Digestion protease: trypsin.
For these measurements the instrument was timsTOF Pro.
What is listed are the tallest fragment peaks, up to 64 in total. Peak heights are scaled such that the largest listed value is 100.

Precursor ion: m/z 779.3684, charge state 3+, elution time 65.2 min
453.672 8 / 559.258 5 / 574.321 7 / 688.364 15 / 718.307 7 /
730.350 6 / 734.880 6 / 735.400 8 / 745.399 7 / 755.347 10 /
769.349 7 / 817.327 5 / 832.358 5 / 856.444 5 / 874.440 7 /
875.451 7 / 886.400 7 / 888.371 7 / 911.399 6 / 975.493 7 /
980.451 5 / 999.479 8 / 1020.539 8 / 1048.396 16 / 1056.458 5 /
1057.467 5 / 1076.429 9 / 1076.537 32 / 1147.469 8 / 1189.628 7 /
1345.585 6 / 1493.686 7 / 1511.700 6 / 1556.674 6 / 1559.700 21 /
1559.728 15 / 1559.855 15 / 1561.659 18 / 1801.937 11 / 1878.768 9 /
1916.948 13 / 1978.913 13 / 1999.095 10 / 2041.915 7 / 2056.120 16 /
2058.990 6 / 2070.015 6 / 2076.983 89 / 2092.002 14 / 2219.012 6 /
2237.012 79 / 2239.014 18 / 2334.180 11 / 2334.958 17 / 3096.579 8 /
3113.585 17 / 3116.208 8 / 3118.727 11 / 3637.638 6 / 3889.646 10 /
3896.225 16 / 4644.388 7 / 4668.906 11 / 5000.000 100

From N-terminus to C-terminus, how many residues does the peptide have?
20 residues in total.

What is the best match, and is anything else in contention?
VC(+57.02)C(+57.02)DYGLHAAITTWNEQVAK (confidence 99%)

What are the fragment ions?
y_5 (574.321) | y_6 (688.364) | y_13²⁺ (734.880) | y_7 (874.440) | y_7+i (875.451) | y_8 (975.493) | b_9 (1076.429) | y_9 (1076.537) | b_10 (1147.469) | y_10 (1189.628) | y_16 (1801.937) | y_17 (1916.948) | y_18-H2O (2058.990) | y_18 (2076.983) | y_19-H2O (2219.012) | y_19 (2237.012)